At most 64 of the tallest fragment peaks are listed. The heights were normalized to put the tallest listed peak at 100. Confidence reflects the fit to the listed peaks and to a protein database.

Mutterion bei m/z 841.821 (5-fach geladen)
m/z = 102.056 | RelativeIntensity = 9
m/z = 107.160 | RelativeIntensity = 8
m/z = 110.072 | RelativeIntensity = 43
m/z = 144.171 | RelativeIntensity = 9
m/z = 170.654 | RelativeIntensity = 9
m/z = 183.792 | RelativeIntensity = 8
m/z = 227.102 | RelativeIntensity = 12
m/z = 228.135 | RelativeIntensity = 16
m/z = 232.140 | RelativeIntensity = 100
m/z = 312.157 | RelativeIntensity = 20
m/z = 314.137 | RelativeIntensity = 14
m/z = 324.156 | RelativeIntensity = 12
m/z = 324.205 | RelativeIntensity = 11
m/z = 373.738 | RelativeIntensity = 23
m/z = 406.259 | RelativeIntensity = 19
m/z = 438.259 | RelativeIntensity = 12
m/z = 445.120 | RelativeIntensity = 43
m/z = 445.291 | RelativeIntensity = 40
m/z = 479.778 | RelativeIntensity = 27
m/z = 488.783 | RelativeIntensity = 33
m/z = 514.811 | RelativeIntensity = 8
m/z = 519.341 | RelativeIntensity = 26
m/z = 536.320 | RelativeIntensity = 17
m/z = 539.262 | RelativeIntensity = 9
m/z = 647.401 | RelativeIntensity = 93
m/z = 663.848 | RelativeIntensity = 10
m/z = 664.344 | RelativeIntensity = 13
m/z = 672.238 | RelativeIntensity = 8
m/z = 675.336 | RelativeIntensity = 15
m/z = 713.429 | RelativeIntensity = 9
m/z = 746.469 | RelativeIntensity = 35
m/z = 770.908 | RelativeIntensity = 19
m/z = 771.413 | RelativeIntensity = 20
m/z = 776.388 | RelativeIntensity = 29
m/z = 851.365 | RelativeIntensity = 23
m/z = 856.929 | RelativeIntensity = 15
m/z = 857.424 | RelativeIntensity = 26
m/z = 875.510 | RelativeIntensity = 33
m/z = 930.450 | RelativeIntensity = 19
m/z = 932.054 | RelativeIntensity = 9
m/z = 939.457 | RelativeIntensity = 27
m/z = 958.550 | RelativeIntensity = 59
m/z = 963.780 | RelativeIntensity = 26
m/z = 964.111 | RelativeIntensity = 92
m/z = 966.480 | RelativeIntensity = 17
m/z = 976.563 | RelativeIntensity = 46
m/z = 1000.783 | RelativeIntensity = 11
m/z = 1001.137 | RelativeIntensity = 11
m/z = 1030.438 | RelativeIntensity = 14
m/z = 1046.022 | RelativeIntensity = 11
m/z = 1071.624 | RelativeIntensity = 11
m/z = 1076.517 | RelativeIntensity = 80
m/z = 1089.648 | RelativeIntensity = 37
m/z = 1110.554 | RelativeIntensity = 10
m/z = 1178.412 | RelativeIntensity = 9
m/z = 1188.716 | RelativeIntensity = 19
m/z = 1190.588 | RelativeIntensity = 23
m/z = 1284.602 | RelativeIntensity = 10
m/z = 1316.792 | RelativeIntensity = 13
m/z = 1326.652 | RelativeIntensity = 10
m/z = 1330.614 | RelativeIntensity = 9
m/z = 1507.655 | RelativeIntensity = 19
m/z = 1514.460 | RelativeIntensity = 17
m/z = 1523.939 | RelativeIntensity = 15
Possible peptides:
1. [iTRAQ8plex]-TLQVETLVQPPESC[Carbamidomethyl]TESAAFGDTLHIHYTGSLADGR [99%]
Backbone bonds with an ion: 18 of 35
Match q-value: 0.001
From protein: peptidylprolyl isomerase (Fkbp11, A6KCA2)
Position in protein: 37-72
Observed mass: 4204.069 Da
Order not shown by the fragments: P10-A19, G21-D22, T23-L24, H25-I26, G30-D34, G35-R36
Fragment assignments:
m/z = 102.056 | RelativeIntensity = 9 | ion = E immonium
m/z = 107.160 | RelativeIntensity = 8 | ion = ?
m/z = 110.072 | RelativeIntensity = 43 | ion = H immonium
m/z = 144.171 | RelativeIntensity = 9 | ion = ?
m/z = 170.654 | RelativeIntensity = 9 | ion = ?
m/z = 183.792 | RelativeIntensity = 8 | ion = ?
m/z = 227.102 | RelativeIntensity = 12 | ion = int(PE)
m/z = 228.135 | RelativeIntensity = 16 | ion = int(QV)
m/z = 232.140 | RelativeIntensity = 100 | ion = y2
m/z = 312.157 | RelativeIntensity = 20 | ion = ?
m/z = 314.137 | RelativeIntensity = 14 | ion = int(PES)
m/z = 324.156 | RelativeIntensity = 12 | ion = int(PPE)
m/z = 324.205 | RelativeIntensity = 11 | ion = ?
m/z = 373.738 | RelativeIntensity = 23 | ion = ?
m/z = 406.259 | RelativeIntensity = 19 | ion = b1
m/z = 438.259 | RelativeIntensity = 12 | ion = ?
m/z = 445.120 | RelativeIntensity = 43 | ion = ?
m/z = 445.291 | RelativeIntensity = 40 | ion = ?
m/z = 479.778 | RelativeIntensity = 27 | ion = ?
m/z = 488.783 | RelativeIntensity = 33 | ion = ?
m/z = 514.811 | RelativeIntensity = 8 | ion = ?
m/z = 519.341 | RelativeIntensity = 26 | ion = b2
m/z = 536.320 | RelativeIntensity = 17 | ion = ?
m/z = 539.262 | RelativeIntensity = 9 | ion = ?
m/z = 647.401 | RelativeIntensity = 93 | ion = b3
m/z = 663.848 | RelativeIntensity = 10 | ion = y12^2+
m/z = 664.344 | RelativeIntensity = 13 | ion = y12^2+ 13C
m/z = 672.238 | RelativeIntensity = 8 | ion = ?
m/z = 675.336 | RelativeIntensity = 15 | ion = y7
m/z = 713.429 | RelativeIntensity = 9 | ion = ?
m/z = 746.469 | RelativeIntensity = 35 | ion = b4
m/z = 770.908 | RelativeIntensity = 19 | ion = y14^2+
m/z = 771.413 | RelativeIntensity = 20 | ion = y14^2+ 13C
m/z = 776.388 | RelativeIntensity = 29 | ion = y8
m/z = 851.365 | RelativeIntensity = 23 | ion = ?
m/z = 856.929 | RelativeIntensity = 15 | ion = y16^2+
m/z = 857.424 | RelativeIntensity = 26 | ion = y16^2+ 13C
m/z = 875.510 | RelativeIntensity = 33 | ion = b5
m/z = 930.450 | RelativeIntensity = 19 | ion = y17^2+
m/z = 932.054 | RelativeIntensity = 9 | ion = ?
m/z = 939.457 | RelativeIntensity = 27 | ion = y9
m/z = 958.550 | RelativeIntensity = 59 | ion = b6-H2O
m/z = 963.780 | RelativeIntensity = 26 | ion = y27^3+
m/z = 964.111 | RelativeIntensity = 92 | ion = ?
m/z = 966.480 | RelativeIntensity = 17 | ion = ?
m/z = 976.563 | RelativeIntensity = 46 | ion = b6
m/z = 1000.783 | RelativeIntensity = 11 | ion = ?
m/z = 1001.137 | RelativeIntensity = 11 | ion = ?
m/z = 1030.438 | RelativeIntensity = 14 | ion = ?
m/z = 1046.022 | RelativeIntensity = 11 | ion = ?
m/z = 1071.624 | RelativeIntensity = 11 | ion = b7-H2O
m/z = 1076.517 | RelativeIntensity = 80 | ion = y10
m/z = 1089.648 | RelativeIntensity = 37 | ion = b7
m/z = 1110.554 | RelativeIntensity = 10 | ion = ?
m/z = 1178.412 | RelativeIntensity = 9 | ion = ?
m/z = 1188.716 | RelativeIntensity = 19 | ion = b8
m/z = 1190.588 | RelativeIntensity = 23 | ion = ?
m/z = 1284.602 | RelativeIntensity = 10 | ion = ?
m/z = 1316.792 | RelativeIntensity = 13 | ion = b9
m/z = 1326.652 | RelativeIntensity = 10 | ion = y12
m/z = 1330.614 | RelativeIntensity = 9 | ion = ?
m/z = 1507.655 | RelativeIntensity = 19 | ion = ?
m/z = 1514.460 | RelativeIntensity = 17 | ion = ?
m/z = 1523.939 | RelativeIntensity = 15 | ion = ?

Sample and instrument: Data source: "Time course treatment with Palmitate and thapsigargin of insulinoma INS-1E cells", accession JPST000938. This one is from Rattus rattus. Recorded for this sample: material: INS-1E insulinoma cells; strain: INS-1E. Enzyme used for proteolysis: trypsin. Note that the data were acquired on LTQ Orbitrap Velos with HCD fragmentation.